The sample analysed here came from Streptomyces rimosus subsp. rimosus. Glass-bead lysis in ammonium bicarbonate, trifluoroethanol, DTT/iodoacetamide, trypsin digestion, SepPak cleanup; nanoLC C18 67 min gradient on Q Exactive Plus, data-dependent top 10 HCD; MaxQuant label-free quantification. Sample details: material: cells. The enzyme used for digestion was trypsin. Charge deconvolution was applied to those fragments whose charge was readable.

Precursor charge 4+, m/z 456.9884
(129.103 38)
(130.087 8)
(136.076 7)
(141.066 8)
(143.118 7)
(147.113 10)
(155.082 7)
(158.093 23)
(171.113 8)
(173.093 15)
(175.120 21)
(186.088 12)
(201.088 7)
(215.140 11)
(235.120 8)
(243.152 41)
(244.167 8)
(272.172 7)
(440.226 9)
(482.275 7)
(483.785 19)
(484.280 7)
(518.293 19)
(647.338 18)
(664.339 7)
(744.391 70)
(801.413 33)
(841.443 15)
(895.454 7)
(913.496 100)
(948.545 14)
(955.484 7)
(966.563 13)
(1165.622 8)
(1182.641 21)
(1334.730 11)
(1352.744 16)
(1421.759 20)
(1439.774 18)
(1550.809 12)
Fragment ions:
175.12: y1
272.17: y2
243.15: y4^2
966.56: y8
483.79: y8^2
1182.64: y10
1352.74: y12
1439.77: y13
186.09: b2
948.55: y8-H2O
1165.62: y10-NH3
1334.73: y12-H2O
1421.76: y13-H2O
1550.81: y14-H2O
158.09: a2
482.28: internal-DLRP
First choice: NAAESGITDLRPDGRPR
Match probability: 0.99
Could also be: nothing close
PTMs: none
Molecular formula: C74H125N27O27
Calculated mass: 1823.9238 Da
Precursor error: +0.4 ppm
Intensity explained: 38%
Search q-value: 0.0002
From protein: Bifunctional phosphoglucose/phosphomannose isomerase (SRIMR7_25100, A0ABY3ZAF5)
Protein positions: 38-54
Protein's organism: Streptomyces rimosus
Precursor neutral mass: 1823.924 Da
Order not fixed by the main ion series: N1-A2, A3-E4, G6-I7, T8-D9, L10-D13, G14-R15